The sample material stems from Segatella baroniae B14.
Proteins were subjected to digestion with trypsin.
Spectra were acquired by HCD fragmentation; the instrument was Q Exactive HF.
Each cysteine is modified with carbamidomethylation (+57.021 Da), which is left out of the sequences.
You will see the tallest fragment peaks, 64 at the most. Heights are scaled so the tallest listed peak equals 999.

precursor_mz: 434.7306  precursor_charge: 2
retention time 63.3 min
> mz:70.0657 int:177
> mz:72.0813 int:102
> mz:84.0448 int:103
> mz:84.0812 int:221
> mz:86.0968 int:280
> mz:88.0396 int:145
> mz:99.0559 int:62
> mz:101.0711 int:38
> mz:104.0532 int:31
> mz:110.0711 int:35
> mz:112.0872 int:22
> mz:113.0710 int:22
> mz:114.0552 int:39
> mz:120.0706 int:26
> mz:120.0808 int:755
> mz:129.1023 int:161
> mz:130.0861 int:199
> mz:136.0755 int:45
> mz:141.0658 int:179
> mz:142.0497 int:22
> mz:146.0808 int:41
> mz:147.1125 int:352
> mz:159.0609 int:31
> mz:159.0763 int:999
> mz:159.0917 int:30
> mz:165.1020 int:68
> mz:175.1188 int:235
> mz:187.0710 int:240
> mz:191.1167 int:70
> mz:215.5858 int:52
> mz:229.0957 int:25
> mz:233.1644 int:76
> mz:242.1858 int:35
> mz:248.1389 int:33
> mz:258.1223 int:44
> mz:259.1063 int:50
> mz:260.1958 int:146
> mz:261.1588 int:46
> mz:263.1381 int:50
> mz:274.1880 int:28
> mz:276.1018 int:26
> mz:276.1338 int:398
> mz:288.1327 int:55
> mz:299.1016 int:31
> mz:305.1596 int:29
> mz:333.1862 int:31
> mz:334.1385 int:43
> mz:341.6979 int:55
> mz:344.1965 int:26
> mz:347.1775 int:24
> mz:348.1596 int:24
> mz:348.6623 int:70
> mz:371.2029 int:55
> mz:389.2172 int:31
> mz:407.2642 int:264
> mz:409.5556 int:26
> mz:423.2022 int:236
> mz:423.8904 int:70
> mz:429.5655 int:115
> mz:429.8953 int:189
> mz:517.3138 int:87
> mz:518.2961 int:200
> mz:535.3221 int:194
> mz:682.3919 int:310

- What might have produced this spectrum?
  1. DAFQFIK	0.98

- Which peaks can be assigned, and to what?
  84.0448 Imm-Q-NH3, 84.0812 Imm-K-NH3, 86.0968 Imm-L/I, 88.0396 a1+, 101.0711 Imm-Q, 120.0808 Imm-F, 129.1023 y1-H2O+, 130.0861 y1-NH3+, 147.1125 y1+, 159.0763 a2+, 187.0710 b2+, 233.1644 internal-FI-CO, 242.1858 y2-H2O+, 248.1389 internal-FQ-CO, 260.1958 y2+, 261.1588 internal-FI, 276.1338 internal-FQ, 333.1862 y5-NH3++, 334.1385 b3+, 341.6979 y5++, 389.2172 internal-QFI, 407.2642 y3+, 423.2022 internal-FQF, 517.3138 y4-H2O+, 518.2961 y4-NH3+, 535.3221 y4+, 682.3919 y5+

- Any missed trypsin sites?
  None.

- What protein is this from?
  Alpha-glucosidase (susB, D8DXY7), residues 596 to 602.

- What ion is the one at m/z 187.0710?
  The ion b2+ accounts for m/z 187.0710: the first 2 residues (DA), charge 1+.